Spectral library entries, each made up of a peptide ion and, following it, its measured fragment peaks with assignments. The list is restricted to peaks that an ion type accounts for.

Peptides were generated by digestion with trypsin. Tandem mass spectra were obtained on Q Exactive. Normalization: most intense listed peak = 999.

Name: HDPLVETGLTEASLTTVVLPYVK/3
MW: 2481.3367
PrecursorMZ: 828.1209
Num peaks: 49
173.129 44 int. SL-28
185.093 32 int. DP-28
201.124 43 int. SL
203.103 32 int. TT
211.145 29 int. PL
213.087 47 int. DP
231.098 70 int. ET
233.129 72 int. PY-28
246.181 118 y2
253.094 254 b2
261.124 182 int. PY
284.161 55 int. SLT-18
300.193 28 int. TVV
302.172 36 int. SLT
326.172 30 int. DPL
360.193 146 int. PYV
409.246 44 y3
463.231 73 b4
473.277 25 int. VLPY
506.298 999 y4
532.276 63 b10(2+)
534.304 30 a5
562.299 220 b5
601.369 41 y11-18(2+)
619.383 217 y5
666.827 82 b13-18(2+)
691.342 215 b6
718.452 257 y6
774.380 92 b7-18
792.388 118 b7
817.520 167 y7
831.400 197 b8-18
849.412 414 b8
918.567 218 y8
934.501 53 a9
944.481 33 b9-18
962.496 439 b9
1019.617 364 y9
1045.534 360 b10-18
1063.546 165 b10
1132.691 89 y10
1174.573 193 b11-18
1192.586 128 b11
1219.733 126 y11
1263.619 185 b12
1290.764 70 y12
1332.646 433 b13-18
1350.653 133 b13
1445.724 51 b14-18
Conf.: very strong

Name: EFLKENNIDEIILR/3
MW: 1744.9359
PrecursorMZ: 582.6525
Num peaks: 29
102.055 166 a1
112.086 54 imm R-17
120.081 659 imm F
158.092 56 y1-17
175.119 716 y1
199.180 546 int. II-28
201.123 47 int. ID-28
215.139 178 int. EI-28
217.081 46 int. DE-28
227.175 205 int. II
229.118 62 int. ID
242.186 66 int. LK
243.134 68 int. EI
245.076 188 int. DE
249.122 301 a2
271.176 75 y2-17
277.118 99 b2
288.202 239 y2
358.161 226 int. IDE
372.187 98 b3-18
384.257 52 y3-17
401.285 370 y3
486.226 59 int. KENN
514.371 325 y4
625.401 109 y5-18
643.413 468 y5
758.441 999 y6
858.390 67 b7-17
871.518 69 y7
Conf.: very strong